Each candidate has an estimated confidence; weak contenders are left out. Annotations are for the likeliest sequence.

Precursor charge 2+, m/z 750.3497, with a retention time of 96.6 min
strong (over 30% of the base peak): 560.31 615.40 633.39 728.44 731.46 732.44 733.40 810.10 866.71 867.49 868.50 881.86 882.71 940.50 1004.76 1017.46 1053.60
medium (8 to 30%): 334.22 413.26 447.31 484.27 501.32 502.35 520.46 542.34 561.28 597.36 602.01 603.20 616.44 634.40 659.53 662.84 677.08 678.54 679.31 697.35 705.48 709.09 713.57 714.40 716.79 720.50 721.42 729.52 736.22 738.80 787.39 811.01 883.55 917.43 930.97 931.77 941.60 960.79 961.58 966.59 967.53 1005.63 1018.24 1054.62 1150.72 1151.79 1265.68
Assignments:
m/z 560.31: y5
m/z 697.35: y6 +H
m/z 867.49: y8 +IG
m/z 966.59: y9 +V
m/z 1053.60: y10 +S
m/z 334.22: b3 +MSD
m/z 447.31: b4 +L
m/z 633.39: b6 +SV
m/z 940.50: b9 +IGH
m/z 1150.72: b11 +PI
m/z 1265.68: b12 +D
m/z 677.08: b13(2+) +S
m/z 542.34: y5-H2O
m/z 615.40: b6-H2O
m/z 728.44: b7-H2O
m/z 561.28: y5 isotope
m/z 616.44: b6-H2O isotope
m/z 634.40: b6 isotope
m/z 729.52: b7-H2O isotope
m/z 868.50: y8 isotope
m/z 941.60: b9 isotope
m/z 967.53: y9 isotope
m/z 1054.62: y10 isotope
m/z 1151.79: b11 isotope
ID: MSDLSVIGHPIDSE
How sure: 90%
Runners-up: n/a
Modified residues: none; Elemental formula: C63H102N16O24S; Monoisotopic mass: 1498.6974 Da; Precursor mass error: -8.3 ppm; Bonds covered: 9 of 13; Protein: Versican core protein (VCAN, P13611); Protein positions: 1337-1350; Specificity: one end was not made by the enzyme; Stretches of unproven order: M1-D3, I7-G8, P10-I11

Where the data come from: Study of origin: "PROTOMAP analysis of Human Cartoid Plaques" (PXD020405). Species of origin: Homo sapiens. Experimental condition: material: carotid atherosclerotic plaque tissue; clinical group: carotid atherosclerosis; method: SDS-PAGE in-gel tryptic digest, label-free LC-MS/MS; fraction: gel band 11. Enzyme used for proteolysis: trypsin. Fragmented by CID. Low-resolution MS/MS; allow 0.5 m/z on fragment masses.